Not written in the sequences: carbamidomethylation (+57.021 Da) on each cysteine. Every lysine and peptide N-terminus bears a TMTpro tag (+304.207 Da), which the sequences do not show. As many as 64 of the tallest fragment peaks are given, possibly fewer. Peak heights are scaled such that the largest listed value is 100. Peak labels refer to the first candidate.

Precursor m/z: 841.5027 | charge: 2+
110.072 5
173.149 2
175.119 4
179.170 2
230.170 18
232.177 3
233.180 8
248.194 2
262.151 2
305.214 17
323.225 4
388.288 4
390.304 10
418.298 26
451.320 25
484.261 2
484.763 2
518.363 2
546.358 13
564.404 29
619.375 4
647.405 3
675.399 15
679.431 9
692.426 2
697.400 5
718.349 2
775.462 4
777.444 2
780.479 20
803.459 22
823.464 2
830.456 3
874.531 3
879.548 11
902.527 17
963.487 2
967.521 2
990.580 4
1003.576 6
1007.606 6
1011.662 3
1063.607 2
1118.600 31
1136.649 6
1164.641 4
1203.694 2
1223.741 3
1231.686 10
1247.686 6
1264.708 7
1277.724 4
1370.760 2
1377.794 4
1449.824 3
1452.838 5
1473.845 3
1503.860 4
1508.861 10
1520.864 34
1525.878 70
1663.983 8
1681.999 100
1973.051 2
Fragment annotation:
y1: 451.320
y2: 564.404
y3: 679.431
y4: 780.479
y5: 879.548
y6: 1007.606
y7: 1136.649
y8: 1264.708
b1: 418.298
b2: 546.358
b3: 675.399
b4: 803.459
b5: 902.527
b6: 1003.576
b7: 1118.600
b8: 1231.686
y6-17: 990.580
y8-17: 1247.686
a1: 390.304
a2: 518.363
a3: 647.405
a4: 775.462
a5: 874.531
a8: 1203.694
precursor: 1681.999
tag ion: 305.214
Peptide call: LQEQVTDLK
Probability correct: 99%
Other candidates: nothing close
Modifications: only the fixed ones | Formula: C62[13C]14H130N14[15N]4O23 | Calculated mass: 1680.9907 Da | Mass error: +0.1 ppm | Matched intensity: 63% | Backbone bonds with an ion: 8 of 8 | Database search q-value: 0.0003 | Taxon: Python bivittatus | Observed mass: 1680.991 Da | Residues whose order the peaks leave open: none

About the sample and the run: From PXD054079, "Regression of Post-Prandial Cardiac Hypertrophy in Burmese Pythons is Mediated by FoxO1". The sample analysed here came from Python bivittatus. The sample: material: heart ventricle tissue; mixed: pooled feeding timepoints (TMT multiplex). Digested with trypsin. Instrument used: Q Exactive HF-X. Processing: isotope clusters collapsed and converted to charge 1; other peaks left as measured.